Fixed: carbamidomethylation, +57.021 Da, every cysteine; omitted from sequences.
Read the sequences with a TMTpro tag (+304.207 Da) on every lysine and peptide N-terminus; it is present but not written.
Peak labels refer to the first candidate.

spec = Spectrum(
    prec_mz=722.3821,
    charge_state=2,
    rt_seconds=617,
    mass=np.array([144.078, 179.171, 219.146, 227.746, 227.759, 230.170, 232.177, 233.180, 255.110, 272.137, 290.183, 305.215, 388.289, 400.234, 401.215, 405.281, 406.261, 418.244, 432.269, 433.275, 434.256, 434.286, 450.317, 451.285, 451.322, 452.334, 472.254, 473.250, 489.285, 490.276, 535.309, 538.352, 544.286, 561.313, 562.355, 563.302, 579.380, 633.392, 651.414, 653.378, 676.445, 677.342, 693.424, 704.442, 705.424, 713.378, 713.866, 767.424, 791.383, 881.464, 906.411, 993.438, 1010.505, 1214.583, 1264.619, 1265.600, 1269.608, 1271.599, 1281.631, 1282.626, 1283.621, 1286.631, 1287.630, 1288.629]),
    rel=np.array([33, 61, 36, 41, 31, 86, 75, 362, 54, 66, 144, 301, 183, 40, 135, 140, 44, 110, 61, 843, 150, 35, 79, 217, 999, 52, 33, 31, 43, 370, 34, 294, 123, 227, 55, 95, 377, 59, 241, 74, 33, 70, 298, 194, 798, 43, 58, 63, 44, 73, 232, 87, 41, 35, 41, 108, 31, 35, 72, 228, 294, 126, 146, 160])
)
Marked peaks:
| m/z | ion |
|---|---|
| 451.322 | y1 |
| 538.352 | y2 |
| 653.378 | y3 |
| 767.424 | y4 |
| 881.464 | y5 |
| 1010.505 | y6 |
| 434.256 | b1 |
| 563.302 | b2 |
| 677.342 | b3 |
| 791.383 | b4 |
| 906.411 | b5 |
| 993.438 | b6 |
| 406.261 | a1 |
| 535.309 | a2 |
| 713.378 | precursor-H2O 2+ |
| 713.866 | precursor-NH3 2+ |
| 305.215 | intact tag |
Peptide matches:
* EENNDSK: 99%
Modified residues: only the fixed ones | Elemental formula: C47[13C]14H100N12[15N]4O23 | Precursor error: -0.1 ppm | Cleavages seen: 6 of 6 | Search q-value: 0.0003 | Measured neutral mass: 1442.750 Da

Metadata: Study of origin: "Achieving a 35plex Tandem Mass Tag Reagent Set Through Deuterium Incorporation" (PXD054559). The biological source of the sample is Homo sapiens. Sample conditions: material: cells. Protease: trypsin. Fragmented by HCD.